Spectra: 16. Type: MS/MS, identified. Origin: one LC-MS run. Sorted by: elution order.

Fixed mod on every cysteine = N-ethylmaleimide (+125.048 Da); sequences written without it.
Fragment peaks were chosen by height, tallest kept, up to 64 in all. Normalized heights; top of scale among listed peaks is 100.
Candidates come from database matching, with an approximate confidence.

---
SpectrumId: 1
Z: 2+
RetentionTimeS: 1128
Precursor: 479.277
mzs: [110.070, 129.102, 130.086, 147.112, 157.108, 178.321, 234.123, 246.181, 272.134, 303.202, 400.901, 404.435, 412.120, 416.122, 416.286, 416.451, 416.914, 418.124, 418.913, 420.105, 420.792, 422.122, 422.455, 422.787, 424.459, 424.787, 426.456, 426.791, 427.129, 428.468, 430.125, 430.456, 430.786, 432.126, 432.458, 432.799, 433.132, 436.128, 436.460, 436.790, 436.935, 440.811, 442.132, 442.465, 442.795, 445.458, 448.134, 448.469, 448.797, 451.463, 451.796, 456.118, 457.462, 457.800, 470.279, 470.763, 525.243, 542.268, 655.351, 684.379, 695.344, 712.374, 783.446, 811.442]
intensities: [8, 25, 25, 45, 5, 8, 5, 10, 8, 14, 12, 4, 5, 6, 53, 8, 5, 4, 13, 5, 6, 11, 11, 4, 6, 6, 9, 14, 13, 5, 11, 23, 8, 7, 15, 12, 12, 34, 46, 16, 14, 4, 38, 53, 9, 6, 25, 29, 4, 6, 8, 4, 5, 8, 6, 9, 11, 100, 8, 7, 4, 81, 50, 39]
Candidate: RQAADIGVK (firm)
Backbone bonds with an ion: 4 of 8
Assignments:
  129.102 y1-H2O
  130.086 y1-NH3
  147.112 y1
  246.181 y2
  303.202 y3
  416.286 y4
  470.763 precursor-NH3^2
  525.243 b5-NH3
  542.268 b5
  655.351 b6
  684.379 a7
  695.344 b7-NH3
  712.374 b7
  783.446 a8
  811.442 b8

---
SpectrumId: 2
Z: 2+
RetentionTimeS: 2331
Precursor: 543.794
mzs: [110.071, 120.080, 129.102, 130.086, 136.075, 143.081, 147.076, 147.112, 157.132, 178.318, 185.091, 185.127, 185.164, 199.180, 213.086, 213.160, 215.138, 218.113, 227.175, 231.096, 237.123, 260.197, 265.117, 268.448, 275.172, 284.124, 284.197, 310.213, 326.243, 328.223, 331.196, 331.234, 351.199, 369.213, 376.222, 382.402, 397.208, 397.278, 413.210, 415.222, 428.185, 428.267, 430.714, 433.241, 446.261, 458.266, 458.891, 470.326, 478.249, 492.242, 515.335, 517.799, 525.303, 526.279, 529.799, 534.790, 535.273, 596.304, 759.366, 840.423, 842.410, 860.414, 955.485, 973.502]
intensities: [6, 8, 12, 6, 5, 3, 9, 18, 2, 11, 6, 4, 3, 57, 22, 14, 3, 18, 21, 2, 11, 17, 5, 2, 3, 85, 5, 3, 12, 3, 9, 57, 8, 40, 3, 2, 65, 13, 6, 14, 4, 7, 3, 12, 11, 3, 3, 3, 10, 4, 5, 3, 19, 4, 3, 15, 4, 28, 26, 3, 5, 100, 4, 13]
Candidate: LLTYYGTQK (firm)
Backbone bonds with an ion: 8 of 8
Assignments:
  129.102 y1-H2O
  130.086 y1-NH3
  136.075 imm. Y
  147.112 y1
  199.180 a2
  227.175 b2
  275.172 y2
  310.213 b3-H2O
  328.223 b3
  376.222 y3
  428.185 int. TYY
  430.714 y7^2
  433.241 y4
  478.249 y8-H2O^2
  534.790 precursor-H2O^2
  535.273 precursor-NH3^2
  596.304 y5
  759.366 y6
  842.410 y7-H2O
  860.414 y7
  955.485 y8-H2O
  973.502 y8

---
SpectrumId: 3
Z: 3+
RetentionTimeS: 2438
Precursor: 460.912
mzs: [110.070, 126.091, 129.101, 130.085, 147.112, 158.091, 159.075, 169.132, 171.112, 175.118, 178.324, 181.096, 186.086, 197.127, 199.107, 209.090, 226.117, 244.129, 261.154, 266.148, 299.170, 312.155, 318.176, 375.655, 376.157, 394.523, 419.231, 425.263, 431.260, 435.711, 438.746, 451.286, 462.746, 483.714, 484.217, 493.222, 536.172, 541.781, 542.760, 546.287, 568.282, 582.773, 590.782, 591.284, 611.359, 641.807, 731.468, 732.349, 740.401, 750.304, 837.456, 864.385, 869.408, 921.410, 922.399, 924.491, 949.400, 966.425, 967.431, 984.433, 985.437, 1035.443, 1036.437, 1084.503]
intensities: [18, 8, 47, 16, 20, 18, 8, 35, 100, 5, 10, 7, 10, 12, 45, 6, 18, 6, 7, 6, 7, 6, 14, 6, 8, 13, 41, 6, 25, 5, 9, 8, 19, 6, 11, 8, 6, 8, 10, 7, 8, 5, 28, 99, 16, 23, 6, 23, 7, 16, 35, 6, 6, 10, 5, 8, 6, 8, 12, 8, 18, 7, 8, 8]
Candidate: NALSASPESVHLR (firm)
Backbone bonds with an ion: 8 of 12
Assignments:
  110.070 imm. H
  158.091 a2
  175.118 y1
  186.086 b2
  299.170 b3
  419.231 y7^2
  425.263 y3
  462.746 y8^2
  541.781 y10^2
  611.359 y5
  740.401 y6
  837.456 y7
  924.491 y8

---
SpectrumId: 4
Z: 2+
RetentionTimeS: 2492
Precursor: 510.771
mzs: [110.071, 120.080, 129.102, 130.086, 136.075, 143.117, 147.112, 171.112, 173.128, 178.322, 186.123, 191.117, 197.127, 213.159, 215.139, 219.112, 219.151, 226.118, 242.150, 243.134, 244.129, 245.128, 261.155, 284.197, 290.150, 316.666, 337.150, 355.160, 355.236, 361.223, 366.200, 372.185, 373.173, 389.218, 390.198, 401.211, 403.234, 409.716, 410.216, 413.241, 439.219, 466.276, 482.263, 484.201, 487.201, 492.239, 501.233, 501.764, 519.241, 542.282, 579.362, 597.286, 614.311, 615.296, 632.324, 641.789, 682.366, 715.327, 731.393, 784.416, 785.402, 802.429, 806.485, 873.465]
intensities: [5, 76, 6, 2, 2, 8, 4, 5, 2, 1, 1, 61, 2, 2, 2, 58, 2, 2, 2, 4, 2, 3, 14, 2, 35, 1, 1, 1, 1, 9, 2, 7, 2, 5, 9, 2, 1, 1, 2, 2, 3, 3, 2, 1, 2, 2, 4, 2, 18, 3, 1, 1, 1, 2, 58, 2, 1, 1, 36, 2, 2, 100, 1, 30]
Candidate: FAAVLEENK (firm)
Backbone bonds with an ion: 8 of 8; Protein's organism: Rhodotorula toruloides
Assignments:
  120.080 imm. F
  129.102 y1-H2O
  130.086 y1-NH3
  143.117 int. AV-CO
  147.112 y1
  171.112 int. AV
  191.117 a2
  213.159 int. VL
  215.139 int. LE-CO
  219.112 b2
  242.150 int. AAV
  243.134 int. LE
  244.129 y2-NH3
  261.155 y2
  284.197 int. AVL
  290.150 b3
  316.666 y5^2
  355.236 int. AAVL
  361.223 a4
  366.200 y6^2
  372.185 y3-H2O
  373.173 y3-NH3
  389.218 b4
  390.198 y3
  413.241 int. AVLE
  501.233 y4-H2O
  501.764 precursor-H2O^2
  519.241 y4
  614.311 y5-H2O
  615.296 y5-NH3
  632.324 y5
  731.393 y6
  784.416 y7-H2O
  785.402 y7-NH3
  802.429 y7
  873.465 y8

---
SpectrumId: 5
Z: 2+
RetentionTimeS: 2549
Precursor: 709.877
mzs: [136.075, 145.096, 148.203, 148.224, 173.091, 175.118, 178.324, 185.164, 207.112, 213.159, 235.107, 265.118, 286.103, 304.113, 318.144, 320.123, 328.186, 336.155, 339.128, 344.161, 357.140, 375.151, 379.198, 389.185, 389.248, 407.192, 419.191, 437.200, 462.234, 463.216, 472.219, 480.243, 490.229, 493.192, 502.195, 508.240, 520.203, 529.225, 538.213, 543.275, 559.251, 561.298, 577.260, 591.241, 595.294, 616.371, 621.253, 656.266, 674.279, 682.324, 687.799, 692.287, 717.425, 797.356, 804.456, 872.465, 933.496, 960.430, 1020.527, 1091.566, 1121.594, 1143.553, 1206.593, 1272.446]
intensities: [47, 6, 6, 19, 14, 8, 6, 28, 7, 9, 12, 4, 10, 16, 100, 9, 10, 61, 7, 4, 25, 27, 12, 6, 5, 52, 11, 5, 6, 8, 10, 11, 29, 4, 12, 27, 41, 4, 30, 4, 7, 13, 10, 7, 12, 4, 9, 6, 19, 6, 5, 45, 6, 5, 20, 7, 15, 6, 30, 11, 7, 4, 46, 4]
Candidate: IVDASESTQVTLR (firm)
Backbone bonds with an ion: 9 of 12
Assignments:
  175.118 y1
  185.164 a2
  213.159 b2
  286.103 int. SES-H2O
  304.113 int. SES
  328.186 b3
  375.151 int. ASES
  389.248 y3
  616.371 y5
  717.425 y6
  804.456 y7
  933.496 y8
  1020.527 y9
  1091.566 y10
  1206.593 y11

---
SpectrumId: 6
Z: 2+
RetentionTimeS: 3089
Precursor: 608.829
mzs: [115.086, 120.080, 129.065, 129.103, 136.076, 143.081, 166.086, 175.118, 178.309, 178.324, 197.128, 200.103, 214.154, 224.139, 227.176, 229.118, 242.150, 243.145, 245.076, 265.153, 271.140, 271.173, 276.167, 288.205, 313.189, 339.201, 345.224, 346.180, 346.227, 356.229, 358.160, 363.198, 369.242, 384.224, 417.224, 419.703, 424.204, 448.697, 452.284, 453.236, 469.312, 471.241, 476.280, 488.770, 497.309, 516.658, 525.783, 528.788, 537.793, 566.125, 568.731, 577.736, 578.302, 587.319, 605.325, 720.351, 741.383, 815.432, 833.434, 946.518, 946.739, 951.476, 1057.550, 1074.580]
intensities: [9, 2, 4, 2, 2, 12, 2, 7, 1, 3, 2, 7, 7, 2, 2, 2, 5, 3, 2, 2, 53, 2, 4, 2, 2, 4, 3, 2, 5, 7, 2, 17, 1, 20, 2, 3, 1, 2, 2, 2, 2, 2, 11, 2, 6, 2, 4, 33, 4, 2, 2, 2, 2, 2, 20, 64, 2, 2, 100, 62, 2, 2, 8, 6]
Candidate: AAQIIDEISTR (firm)
Backbone bonds with an ion: 9 of 10
Assignments:
  115.086 a2
  143.081 b2
  175.118 y1
  200.103 int. AQ
  214.154 int. QI-CO
  227.176 int. II
  229.118 int. ID
  242.150 int. QI
  243.145 a3
  245.076 int. DE
  271.140 b3
  276.167 y2
  313.189 int. AQI
  356.229 a4
  358.160 int. IDE
  363.198 y3
  384.224 b4
  417.224 y7^2
  469.312 a5
  471.241 int. IIDE
  476.280 y4
  497.309 b5
  528.788 y9-H2O^2
  537.793 y9^2
  587.319 y5-H2O
  605.325 y5
  720.351 y6
  741.383 b7
  815.432 y7-H2O
  833.434 y7
  946.518 y8
  1057.550 y9-NH3
  1074.580 y9

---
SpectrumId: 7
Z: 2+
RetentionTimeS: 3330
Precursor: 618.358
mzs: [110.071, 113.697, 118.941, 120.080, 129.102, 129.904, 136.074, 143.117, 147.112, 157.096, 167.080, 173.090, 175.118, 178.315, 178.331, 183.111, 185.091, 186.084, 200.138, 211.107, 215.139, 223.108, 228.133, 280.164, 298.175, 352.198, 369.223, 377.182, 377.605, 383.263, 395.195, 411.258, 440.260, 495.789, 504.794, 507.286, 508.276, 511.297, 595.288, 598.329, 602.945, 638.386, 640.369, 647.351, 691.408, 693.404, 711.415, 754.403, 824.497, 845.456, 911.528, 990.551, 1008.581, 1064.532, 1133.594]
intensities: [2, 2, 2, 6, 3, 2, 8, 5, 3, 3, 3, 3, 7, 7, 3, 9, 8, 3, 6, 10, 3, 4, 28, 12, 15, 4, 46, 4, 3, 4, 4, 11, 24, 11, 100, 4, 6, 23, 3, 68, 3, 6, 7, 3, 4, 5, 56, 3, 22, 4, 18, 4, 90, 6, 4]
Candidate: LNPSLLSAAPPR (firm)
Backbone bonds with an ion: 9 of 11
Assignments:
  157.096 int. PS-CO
  167.080 int. PS-H2O
  175.118 y1
  185.091 int. PS
  200.138 a2
  211.107 b2-NH3
  228.133 b2
  280.164 int. PSL-H2O
  298.175 int. PSL
  352.198 y3-NH3
  369.223 y3
  395.195 b4-NH3
  411.258 int. PSLL
  440.260 y4
  495.789 y10-H2O^2
  504.794 y10^2
  507.286 b5-H2O
  508.276 b5-NH3
  511.297 y5
  598.329 y6
  638.386 b6
  693.404 y7-H2O
  711.415 y7
  824.497 y8
  911.528 y9
  1008.581 y10

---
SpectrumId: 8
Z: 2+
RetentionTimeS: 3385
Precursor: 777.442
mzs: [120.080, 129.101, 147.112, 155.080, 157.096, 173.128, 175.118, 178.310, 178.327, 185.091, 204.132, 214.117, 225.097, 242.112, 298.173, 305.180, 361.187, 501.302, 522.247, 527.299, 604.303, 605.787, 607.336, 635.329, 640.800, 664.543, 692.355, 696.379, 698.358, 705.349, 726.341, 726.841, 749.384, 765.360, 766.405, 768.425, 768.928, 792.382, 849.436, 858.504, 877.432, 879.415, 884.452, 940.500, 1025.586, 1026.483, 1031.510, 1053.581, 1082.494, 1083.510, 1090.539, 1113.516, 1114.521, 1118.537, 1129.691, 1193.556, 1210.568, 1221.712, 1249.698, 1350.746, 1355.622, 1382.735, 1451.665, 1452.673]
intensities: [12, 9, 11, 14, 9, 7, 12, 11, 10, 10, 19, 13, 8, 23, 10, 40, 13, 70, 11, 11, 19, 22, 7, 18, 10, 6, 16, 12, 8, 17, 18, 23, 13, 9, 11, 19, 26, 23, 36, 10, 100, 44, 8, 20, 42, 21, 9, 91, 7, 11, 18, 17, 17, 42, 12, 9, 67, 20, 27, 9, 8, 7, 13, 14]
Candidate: QTRPNVPFIPVTGK (good)
Backbone bonds with an ion: 6 of 13
Assignments:
  120.080 imm. F
  129.101 y1-H2O
  147.112 y1
  204.132 y2
  298.173 int. PVT
  305.180 y3
  501.302 y5
  527.299 b9^2
  696.379 b6
  768.425 precursor-H2O^2
  768.928 precursor-NH3^2
  858.504 y8
  940.500 b8
  1025.586 a9
  1053.581 b9
  1221.712 a11
  1249.698 b11
  1350.746 b12

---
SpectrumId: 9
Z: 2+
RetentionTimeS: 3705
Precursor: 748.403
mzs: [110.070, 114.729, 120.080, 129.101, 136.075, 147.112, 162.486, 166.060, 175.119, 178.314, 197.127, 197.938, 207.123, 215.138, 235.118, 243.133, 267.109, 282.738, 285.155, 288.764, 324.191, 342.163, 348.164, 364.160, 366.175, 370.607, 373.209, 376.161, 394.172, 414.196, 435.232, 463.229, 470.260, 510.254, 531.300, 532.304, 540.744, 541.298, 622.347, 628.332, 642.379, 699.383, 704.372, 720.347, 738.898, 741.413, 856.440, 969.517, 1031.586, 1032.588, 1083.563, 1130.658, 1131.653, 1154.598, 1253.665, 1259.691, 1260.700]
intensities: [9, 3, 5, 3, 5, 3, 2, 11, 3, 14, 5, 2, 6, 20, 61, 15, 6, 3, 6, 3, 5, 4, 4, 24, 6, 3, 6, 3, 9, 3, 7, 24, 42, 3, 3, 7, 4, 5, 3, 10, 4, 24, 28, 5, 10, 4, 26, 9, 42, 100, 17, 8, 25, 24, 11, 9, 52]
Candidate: EIVANIDLSAPPEK (firm)
Backbone bonds with an ion: 11 of 13
Assignments:
  129.101 y1-H2O
  147.112 y1
  215.138 a2
  243.133 b2
  285.155 int. VAN
  324.191 b3-H2O
  373.209 y3
  414.196 int. ANID
  470.260 y4
  510.254 b5-NH3
  541.298 y5
  622.347 b6-H2O
  628.332 y6
  741.413 y7
  856.440 y8
  969.517 y9
  1083.563 y10
  1154.598 y11
  1253.665 y12

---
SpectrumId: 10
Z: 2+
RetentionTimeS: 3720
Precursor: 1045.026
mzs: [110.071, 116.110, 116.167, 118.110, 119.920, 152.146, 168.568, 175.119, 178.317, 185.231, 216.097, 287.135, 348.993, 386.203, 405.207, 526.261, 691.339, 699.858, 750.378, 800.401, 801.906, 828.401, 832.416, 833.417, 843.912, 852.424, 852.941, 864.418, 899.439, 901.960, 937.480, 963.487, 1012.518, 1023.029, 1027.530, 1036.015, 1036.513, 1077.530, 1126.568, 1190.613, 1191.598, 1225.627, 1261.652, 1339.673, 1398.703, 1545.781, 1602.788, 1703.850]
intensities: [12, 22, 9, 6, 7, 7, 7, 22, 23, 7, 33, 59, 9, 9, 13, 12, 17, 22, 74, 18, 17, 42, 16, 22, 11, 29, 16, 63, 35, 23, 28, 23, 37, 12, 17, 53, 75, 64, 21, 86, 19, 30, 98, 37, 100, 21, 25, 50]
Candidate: TNAVTGFHALNVNPTFTER (firm)
Backbone bonds with an ion: 14 of 18
Assignments:
  110.071 imm. H
  175.119 y1
  216.097 b2
  287.135 b3
  386.203 b4
  405.207 y3
  526.261 b6-H2O
  691.339 b7
  699.858 y12^2
  750.378 y6
  800.401 a8
  801.906 y14^2
  828.401 b8
  843.912 y15-NH3^2
  852.424 y15^2
  864.418 y7
  899.439 b9
  901.960 y16^2
  937.480 y17^2
  963.487 y8
  1012.518 b10
  1036.015 precursor-H2O^2
  1036.513 precursor-NH3^2
  1077.530 y9
  1126.568 b11
  1190.613 y10
  1225.627 b12
  1261.652 y11
  1339.673 b13
  1398.703 y12
  1545.781 y13
  1602.788 y14
  1703.850 y15

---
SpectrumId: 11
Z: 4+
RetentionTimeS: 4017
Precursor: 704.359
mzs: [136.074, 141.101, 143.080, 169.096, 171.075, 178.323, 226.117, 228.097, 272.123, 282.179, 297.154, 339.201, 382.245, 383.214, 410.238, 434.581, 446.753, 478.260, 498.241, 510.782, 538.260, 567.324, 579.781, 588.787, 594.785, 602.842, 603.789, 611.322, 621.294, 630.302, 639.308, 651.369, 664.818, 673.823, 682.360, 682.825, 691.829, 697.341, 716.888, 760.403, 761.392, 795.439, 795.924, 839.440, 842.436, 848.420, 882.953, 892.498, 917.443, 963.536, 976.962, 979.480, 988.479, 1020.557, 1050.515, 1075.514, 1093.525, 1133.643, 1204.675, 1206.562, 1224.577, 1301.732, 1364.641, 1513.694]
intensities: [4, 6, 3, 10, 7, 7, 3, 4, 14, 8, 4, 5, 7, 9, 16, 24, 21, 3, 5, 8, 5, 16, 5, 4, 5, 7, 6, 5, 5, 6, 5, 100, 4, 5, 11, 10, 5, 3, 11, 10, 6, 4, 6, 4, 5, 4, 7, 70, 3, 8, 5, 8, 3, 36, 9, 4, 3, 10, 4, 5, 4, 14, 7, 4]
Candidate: STTPVDHAGLASSASMPALGAPIALDHAR (firm)
Backbone bonds with an ion: 18 of 28
Assignments:
  141.101 int. PA-CO
  169.096 int. PA
  171.075 b2-H2O
  226.117 int. GAP
  272.123 b3-H2O
  282.179 int. PAL
  339.201 int. PALG
  383.214 y3
  410.238 int. PALGA
  434.581 y13^3
  446.753 y8^2
  478.260 y14^3
  498.241 y4
  510.782 y10^2
  567.324 y11^2
  602.842 y12^2
  603.789 b13-H2O^2
  611.322 y5
  639.308 b14-H2O^2
  651.369 y13^2
  682.360 y6
  682.825 b15-H2O^2
  691.829 b15^2
  716.888 y14^2
  760.403 y15^2
  795.439 y7
  795.924 y16^2
  839.440 y17^2
  842.436 y26^3
  882.953 y18^2
  892.498 y8
  917.443 b20-H2O^2
  963.536 y9
  979.480 b10
  1020.557 y10
  1050.515 b11
  1133.643 y11
  1204.675 y12
  1206.562 b13-H2O
  1224.577 b13
  1301.732 y13
  1364.641 b15-H2O
  1513.694 b16

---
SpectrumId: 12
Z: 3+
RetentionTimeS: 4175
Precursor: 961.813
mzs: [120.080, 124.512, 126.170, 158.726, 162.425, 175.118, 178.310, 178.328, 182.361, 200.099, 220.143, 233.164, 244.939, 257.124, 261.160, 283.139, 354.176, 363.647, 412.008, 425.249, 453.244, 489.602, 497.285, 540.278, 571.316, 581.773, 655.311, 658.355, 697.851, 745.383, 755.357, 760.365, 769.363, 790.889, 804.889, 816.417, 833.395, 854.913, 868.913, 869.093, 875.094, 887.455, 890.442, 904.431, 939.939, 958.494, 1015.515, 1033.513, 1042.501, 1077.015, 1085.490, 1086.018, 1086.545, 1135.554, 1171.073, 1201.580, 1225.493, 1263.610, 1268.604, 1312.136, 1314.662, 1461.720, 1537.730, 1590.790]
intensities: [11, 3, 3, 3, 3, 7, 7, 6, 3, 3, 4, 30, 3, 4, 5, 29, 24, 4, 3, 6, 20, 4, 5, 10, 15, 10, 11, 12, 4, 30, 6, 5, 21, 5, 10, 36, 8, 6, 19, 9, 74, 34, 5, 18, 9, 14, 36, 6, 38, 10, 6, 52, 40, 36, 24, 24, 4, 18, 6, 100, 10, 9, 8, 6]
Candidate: FIPGQAVSPTGTHEFLDAGAAASSPLADR (firm)
Backbone bonds with an ion: 18 of 28
Assignments:
  120.080 imm. F
  175.118 y1
  233.164 a2
  257.124 int. GQA
  261.160 b2
  283.139 int. PGQ
  354.176 int. PGQA
  453.244 int. PGQAV
  540.278 int. PGQAVS
  571.316 y5
  658.355 y6
  745.383 y7
  816.417 y8
  875.094 y27^3
  887.455 y9
  890.442 b17-H2O^2
  958.494 y10
  1015.515 y11
  1042.501 y21^2
  1077.015 y22-H2O^2
  1086.018 y22^2
  1086.545 y12
  1135.554 y23^2
  1171.073 y24^2
  1201.580 y13
  1263.610 y26^2
  1312.136 y27^2
  1314.662 y14
  1461.720 y15

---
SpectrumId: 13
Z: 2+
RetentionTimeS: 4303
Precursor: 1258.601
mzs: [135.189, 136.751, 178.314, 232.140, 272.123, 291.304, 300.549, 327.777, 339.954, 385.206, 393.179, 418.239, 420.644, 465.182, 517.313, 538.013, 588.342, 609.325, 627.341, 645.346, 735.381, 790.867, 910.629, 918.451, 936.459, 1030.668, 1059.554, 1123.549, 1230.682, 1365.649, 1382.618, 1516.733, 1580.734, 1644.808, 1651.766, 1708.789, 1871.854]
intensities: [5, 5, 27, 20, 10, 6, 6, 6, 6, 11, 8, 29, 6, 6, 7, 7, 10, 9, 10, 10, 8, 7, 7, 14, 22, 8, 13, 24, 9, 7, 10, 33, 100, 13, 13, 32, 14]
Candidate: TSTLLEYGAPTGSDGPSFM[+15.9949]AVSVGR (good)
Backbone bonds with an ion: 11 of 24
Assignments:
  232.140 y2
  272.123 b3-H2O
  385.206 b4-H2O
  418.239 y4
  517.313 y5
  588.342 y6
  627.341 b6-H2O
  645.346 b6
  735.381 y7
  790.867 y16^2
  918.451 b9-H2O
  936.459 b9
  1059.554 y11-CH4SO
  1123.549 y11
  1382.618 y14
  1516.733 y16-CH4SO
  1580.734 y16
  1651.766 y17
  1708.789 y18
  1871.854 y19

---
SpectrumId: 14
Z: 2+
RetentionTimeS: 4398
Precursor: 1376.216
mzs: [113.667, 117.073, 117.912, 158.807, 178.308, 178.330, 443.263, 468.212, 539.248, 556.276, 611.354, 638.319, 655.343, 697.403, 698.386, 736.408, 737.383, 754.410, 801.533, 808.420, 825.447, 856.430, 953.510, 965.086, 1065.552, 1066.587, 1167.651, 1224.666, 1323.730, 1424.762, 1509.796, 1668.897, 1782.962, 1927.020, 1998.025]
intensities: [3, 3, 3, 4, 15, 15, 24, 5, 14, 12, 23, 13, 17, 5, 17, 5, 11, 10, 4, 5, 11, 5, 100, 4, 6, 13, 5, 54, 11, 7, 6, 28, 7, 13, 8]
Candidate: QIQDAVVAGSNPFTVGTIPSASPAPAQK (firm)
Backbone bonds with an ion: 15 of 27
Assignments:
  443.263 y4
  468.212 b4-NH3
  539.248 b5-NH3
  556.276 b5
  611.354 y6
  638.319 b6-NH3
  655.343 b6
  698.386 y7
  736.408 b7-H2O
  737.383 b7-NH3
  754.410 b7
  808.420 b8-NH3
  825.447 b8
  953.510 y10
  1065.552 b11-H2O
  1066.587 y11
  1167.651 y12
  1224.666 y13
  1323.730 y14
  1424.762 y15
  1509.796 b15-H2O
  1668.897 y17
  1782.962 y18
  1927.020 y20
  1998.025 y21

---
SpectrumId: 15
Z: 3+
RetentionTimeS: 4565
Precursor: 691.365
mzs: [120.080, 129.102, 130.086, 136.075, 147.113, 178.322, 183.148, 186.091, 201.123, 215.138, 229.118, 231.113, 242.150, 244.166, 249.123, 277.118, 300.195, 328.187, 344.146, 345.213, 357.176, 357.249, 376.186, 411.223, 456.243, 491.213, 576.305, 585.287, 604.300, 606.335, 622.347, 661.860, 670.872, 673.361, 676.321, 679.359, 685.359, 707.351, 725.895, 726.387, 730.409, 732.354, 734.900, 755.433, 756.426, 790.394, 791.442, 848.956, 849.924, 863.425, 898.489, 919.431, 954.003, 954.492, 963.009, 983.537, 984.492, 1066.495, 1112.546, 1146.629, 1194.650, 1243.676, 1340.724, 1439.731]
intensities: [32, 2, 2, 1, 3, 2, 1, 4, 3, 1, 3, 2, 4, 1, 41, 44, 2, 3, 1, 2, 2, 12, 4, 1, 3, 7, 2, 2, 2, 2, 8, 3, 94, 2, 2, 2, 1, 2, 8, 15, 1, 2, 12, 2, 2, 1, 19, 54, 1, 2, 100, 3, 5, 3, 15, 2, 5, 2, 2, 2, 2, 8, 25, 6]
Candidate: FEVDIQPPPRYPFEPLK (firm)
Backbone bonds with an ion: 12 of 16
Assignments:
  120.080 imm. F
  129.102 y1-H2O
  130.086 y1-NH3
  136.075 imm. Y
  147.113 y1
  201.123 int. EV-CO
  229.118 int. EV
  242.150 int. IQ
  249.123 a2
  277.118 b2
  328.187 int. VDI
  344.146 int. EVD
  357.176 int. DIQ
  357.249 y3
  376.186 b3
  456.243 int. VDIQ
  491.213 b4
  576.305 a5
  604.300 b5
  622.347 y10^2
  661.860 y11-H2O^2
  670.872 y11^2
  685.359 precursor-H2O^3
  725.895 y12-H2O^2
  726.387 y12-NH3^2
  730.409 y6
  732.354 b6
  734.900 y12^2
  791.442 y13^2
  848.956 y14^2
  898.489 y15^2
  954.003 y16-H2O^2
  954.492 b16-H2O^2
  963.009 y16^2
  1146.629 y9
  1243.676 y10
  1340.724 y11
  1439.731 b12

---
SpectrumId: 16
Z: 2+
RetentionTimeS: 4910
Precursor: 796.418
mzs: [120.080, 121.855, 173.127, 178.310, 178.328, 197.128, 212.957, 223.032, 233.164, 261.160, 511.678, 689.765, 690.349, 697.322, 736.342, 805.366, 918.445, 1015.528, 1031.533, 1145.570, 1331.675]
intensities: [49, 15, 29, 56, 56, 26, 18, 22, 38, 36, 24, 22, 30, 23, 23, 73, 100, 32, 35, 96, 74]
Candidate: LFSVNLLDESGEIR (good)
Backbone bonds with an ion: 6 of 13
Assignments:
  120.080 imm. F
  233.164 a2
  261.160 b2
  690.349 y6
  805.366 y7
  918.445 y8
  1031.533 b9
  1145.570 y10
  1331.675 y12

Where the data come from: Species listed for the study: Yarrowia lipolytica and Rhodotorula toruloides. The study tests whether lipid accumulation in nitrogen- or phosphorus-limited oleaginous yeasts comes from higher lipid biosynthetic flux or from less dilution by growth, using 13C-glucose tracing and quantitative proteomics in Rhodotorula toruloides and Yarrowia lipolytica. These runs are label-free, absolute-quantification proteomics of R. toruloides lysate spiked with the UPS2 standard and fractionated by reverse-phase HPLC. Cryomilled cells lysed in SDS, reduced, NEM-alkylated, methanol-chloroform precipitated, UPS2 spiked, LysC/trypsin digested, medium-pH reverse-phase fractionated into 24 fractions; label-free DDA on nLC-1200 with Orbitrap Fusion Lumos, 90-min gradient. Proteolysis was carried out with trypsin. Fragmentation = HCD.